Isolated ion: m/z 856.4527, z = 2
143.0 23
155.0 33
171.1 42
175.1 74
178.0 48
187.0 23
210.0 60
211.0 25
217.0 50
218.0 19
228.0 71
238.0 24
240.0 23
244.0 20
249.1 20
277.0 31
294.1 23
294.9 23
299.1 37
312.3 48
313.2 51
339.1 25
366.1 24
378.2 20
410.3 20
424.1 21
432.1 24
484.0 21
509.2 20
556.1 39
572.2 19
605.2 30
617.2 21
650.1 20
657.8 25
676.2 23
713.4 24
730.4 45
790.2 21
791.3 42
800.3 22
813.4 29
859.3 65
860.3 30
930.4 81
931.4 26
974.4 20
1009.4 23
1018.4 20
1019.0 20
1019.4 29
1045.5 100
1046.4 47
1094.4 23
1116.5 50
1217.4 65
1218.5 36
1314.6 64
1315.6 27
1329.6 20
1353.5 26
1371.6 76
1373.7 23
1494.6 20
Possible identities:
- VAGLGPTADAEGGLAGTVR (high)
PTMs: none | Formula: C72H122N22O26 | Monoisotopic mass: 1710.8901 Da | Error: +0.5 ppm | Share of listed intensity explained: 52% | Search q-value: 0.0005 | Order taken from the database: V1-A2, G12-A15, G16-V18
Labelled peaks: [(175.1, "y1+"), (432.1, "y4+"), (730.4, "y8+"), (859.3, "y9+"), (930.4, "y10+"), (1045.5, "y11+"), (1116.5, "y12+"), (1217.4, "y13+"), (1314.6, "y14+"), (657.8, "y14++"), (1371.6, "y15+"), (171.1, "b2+"), (228.0, "b3+"), (713.4, "y8-NH3+"), (1353.5, "y15-H2O+"), (210.0, "b3-H2O+"), (143.0, "a2+"), (313.2, "a4+"), (860.3, "y9+ isotope"), (931.4, "y10+ isotope"), (1046.4, "y11+ isotope"), (1218.5, "y13+ isotope"), (1315.6, "y14+ isotope")]

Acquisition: The protease here was trypsin. Ion dissociation was performed by HCD. Fragment m/z values are accurate only to about 0.5.